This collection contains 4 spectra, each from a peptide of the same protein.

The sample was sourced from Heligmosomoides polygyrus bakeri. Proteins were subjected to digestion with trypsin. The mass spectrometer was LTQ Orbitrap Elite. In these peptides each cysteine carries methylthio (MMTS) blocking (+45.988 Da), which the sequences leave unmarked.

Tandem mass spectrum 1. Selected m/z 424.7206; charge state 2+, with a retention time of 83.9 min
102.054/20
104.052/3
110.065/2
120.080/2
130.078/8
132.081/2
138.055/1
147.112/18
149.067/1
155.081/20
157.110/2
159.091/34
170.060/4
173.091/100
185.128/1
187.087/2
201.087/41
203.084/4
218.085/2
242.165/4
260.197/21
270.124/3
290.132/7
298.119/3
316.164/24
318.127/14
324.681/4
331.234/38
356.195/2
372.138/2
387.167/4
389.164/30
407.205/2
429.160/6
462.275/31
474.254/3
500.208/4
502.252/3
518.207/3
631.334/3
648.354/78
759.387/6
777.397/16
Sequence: AEWMALK
Confidence: 99%
Other candidates: nothing close
Assigned peaks: E immonium = 102.054, M immonium = 104.052, y1+ = 147.112, W immonium = 159.091, a2+ = 173.091, int AL = 185.128, b2+ = 201.087, int MA = 203.084, y2+ = 260.197, int WM-CO = 290.132, y5-NH3++ = 316.164, int WM = 318.127, y5++ = 324.681, y3+ = 331.234, b3+ = 387.167, int WMA = 389.164, y4+ = 462.275, int WMAL = 502.252, b4+ = 518.207, y5-NH3+ = 631.334, y5+ = 648.354, y6-H2O+ = 759.387, y6+ = 777.397

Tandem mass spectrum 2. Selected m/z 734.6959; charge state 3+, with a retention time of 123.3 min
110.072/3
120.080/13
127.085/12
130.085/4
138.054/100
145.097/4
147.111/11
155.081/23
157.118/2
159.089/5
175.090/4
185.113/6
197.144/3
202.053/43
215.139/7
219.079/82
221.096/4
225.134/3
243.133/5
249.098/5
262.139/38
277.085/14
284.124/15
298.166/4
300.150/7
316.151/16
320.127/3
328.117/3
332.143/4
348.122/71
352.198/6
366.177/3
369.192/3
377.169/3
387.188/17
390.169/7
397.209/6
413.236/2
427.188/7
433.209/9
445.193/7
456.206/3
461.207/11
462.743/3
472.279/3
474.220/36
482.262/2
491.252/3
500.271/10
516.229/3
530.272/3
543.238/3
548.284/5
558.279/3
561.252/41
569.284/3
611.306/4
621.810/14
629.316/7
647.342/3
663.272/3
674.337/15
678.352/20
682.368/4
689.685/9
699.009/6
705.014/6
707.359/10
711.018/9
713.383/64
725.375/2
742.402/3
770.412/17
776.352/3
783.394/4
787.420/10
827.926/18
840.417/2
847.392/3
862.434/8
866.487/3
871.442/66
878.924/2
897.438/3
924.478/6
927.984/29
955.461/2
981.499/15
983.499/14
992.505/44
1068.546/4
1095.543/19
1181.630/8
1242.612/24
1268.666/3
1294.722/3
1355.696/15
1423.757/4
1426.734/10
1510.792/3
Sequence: AM[+15.9949]ELSDLALFNGHLISPDDK
Confidence: 99%
Other candidates: nothing close
Assigned peaks: H immonium = 110.072, F immonium = 120.080, y1-NH3+ = 130.085, y1+ = 147.111, b2-CH4SO+ = 155.081, int EL-CO = 215.139, b2+ = 219.079, int EL = 243.133, y2+ = 262.139, int M[+15.9949]E = 277.085, b3-CH4SO+ = 284.124, int LSD = 316.151, a3+ = 320.127, b3+ = 348.122, y3+ = 377.169, int SDLA = 387.188, int M[+15.9949]EL = 390.169, b4-CH4SO+ = 397.209, a4+ = 433.209, int ELSD = 445.193, y4-H2O+ = 456.206, b4+ = 461.207, y8++ = 462.743, y4+ = 474.220, y9++ = 491.252, y5-H2O+ = 543.238, y5+ = 561.252, y11++ = 621.810, b6+ = 663.272, y6+ = 674.337, y12++ = 678.352, y19+++ = 711.018, y14++ = 770.412, b7+ = 776.352, b8-CH4SO+ = 783.394, y7+ = 787.420, y15++ = 827.926, b8+ = 847.392, y16-H2O++ = 862.434, y16++ = 871.442, y8+ = 924.478, y17++ = 927.984, y9+ = 981.499, y18-H2O++ = 983.499, y18++ = 992.505, y10+ = 1095.543, y11+ = 1242.612, y12+ = 1355.696, y13+ = 1426.734

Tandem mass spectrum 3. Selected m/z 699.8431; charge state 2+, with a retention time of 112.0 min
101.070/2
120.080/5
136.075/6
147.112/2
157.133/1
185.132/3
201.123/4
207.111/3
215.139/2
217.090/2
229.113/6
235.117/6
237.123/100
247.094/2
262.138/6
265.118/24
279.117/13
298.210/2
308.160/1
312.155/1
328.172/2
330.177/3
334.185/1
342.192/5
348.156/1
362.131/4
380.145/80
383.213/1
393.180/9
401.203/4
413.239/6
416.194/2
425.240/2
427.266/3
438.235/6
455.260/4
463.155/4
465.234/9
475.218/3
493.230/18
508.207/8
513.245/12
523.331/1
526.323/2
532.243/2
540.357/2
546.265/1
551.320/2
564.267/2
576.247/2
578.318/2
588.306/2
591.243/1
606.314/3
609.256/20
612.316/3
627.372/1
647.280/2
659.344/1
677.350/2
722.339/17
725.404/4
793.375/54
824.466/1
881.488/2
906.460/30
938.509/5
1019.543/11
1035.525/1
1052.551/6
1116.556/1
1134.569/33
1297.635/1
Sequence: TYDLIAITDMDK
Confidence: 99%
Other candidates: nothing close
Assigned peaks: Y immonium = 136.075, y1+ = 147.112, int IT = 215.139, a2+ = 237.123, y2+ = 262.138, b2+ = 265.118, int LIA = 298.210, b3-H2O+ = 362.131, b3+ = 380.145, y3+ = 393.180, int AITD = 401.203, int DLIA = 413.239, a4+ = 465.234, b4-H2O+ = 475.218, b4+ = 493.230, y4+ = 508.207, a5+ = 578.318, b5-H2O+ = 588.306, y5-H2O+ = 591.243, b5+ = 606.314, y5+ = 609.256, b6-H2O+ = 659.344, b6+ = 677.350, y6+ = 722.339, y7+ = 793.375, y8+ = 906.460, y9+ = 1019.543, y10-H2O+ = 1116.556, y10+ = 1134.569, y11+ = 1297.635

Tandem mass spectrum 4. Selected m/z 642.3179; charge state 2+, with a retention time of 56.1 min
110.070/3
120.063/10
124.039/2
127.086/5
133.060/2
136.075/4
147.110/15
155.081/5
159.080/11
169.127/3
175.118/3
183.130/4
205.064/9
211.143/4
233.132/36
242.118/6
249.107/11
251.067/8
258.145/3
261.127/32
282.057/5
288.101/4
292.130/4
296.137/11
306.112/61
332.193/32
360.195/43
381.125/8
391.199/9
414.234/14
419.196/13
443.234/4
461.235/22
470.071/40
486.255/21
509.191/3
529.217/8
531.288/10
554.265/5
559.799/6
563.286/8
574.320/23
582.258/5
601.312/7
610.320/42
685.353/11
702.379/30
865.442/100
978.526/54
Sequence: TGM[+15.9949]IYQIEGQK
Confidence: 99%
Other candidates: nothing close
Assigned peaks: Y immonium = 136.075, y1+ = 147.110, int GM[+15.9949] = 205.064, int M[+15.9949]I-CO = 233.132, y2-NH3+ = 258.145, int M[+15.9949]I = 261.127, b3-H2O+ = 288.101, int YQ = 292.130, b3+ = 306.112, y3+ = 332.193, a4+ = 391.199, b4+ = 419.196, y4+ = 461.235, y9-CH4SO++ = 531.288, a5+ = 554.265, y9++ = 563.286, y5+ = 574.320, b5+ = 582.258, precursor-CH4SO++ = 610.320, y6-NH3+ = 685.353, y6+ = 702.379, y7+ = 865.442, y8+ = 978.526

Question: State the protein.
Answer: Apyrase-3 (apy-3, G4WZX9).

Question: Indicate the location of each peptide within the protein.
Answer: TYDLIAITDMDK (40-51), AMELSDLALFNGHLISPDDK (102-121), TGMIYQIEGQK (122-132), AEWMALK (152-158).

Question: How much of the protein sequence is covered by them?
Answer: 15% of the sequence (50 out of 343 residues).